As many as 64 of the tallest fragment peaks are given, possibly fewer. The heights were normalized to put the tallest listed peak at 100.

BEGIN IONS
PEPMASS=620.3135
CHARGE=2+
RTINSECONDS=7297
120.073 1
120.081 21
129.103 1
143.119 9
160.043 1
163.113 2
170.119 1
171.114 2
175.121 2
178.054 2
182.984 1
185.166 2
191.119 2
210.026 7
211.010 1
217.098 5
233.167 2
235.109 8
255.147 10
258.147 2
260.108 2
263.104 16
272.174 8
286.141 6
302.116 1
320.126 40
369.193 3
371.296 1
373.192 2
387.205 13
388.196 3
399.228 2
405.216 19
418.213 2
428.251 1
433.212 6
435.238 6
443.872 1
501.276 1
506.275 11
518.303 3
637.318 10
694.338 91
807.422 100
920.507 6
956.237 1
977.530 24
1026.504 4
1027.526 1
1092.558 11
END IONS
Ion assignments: 175.121 (y1), 272.174 (y2), 435.238 (y3), 506.275 (y4), 637.318 (y5), 694.338 (y6), 807.422 (y7), 920.507 (y8), 977.530 (y9), 1092.558 (y10), 263.104 (b2), 320.126 (b3), 433.212 (b4), 255.147 (y2-NH3), 418.213 (y3-NH3), 302.116 (b3-H2O), 235.109 (a2), 405.216 (a4), 143.119 (int GI-CO), 171.114 (int GI), 260.108 (int GMA), 286.141 (int DGI), 373.192 (int LGMA), 399.228 (int DGIL), 120.081 (F immonium)
Ranked matches:
- FDGILGMAYPR	0.99
Chemical formula: C57H86N14O15S; Calculated mass: 1238.6118 Da; Explained intensity: 86%; Bond coverage: 10 of 10; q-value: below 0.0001; From protein: Cathepsin D (CTSD, P07339); Measured neutral mass: 1238.612 Da

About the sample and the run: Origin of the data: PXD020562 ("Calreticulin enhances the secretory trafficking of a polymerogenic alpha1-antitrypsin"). Derived from Homo sapiens. Conditions of this sample: strain: Huh7.5; material: hepatoma cells; treatment: transfected with eYFP-ATZ; extract: GFP-Trap pull-down of eYFP-ATZ. The protein sample was treated with trypsin for digestion. Precursor fragmentation: HCD.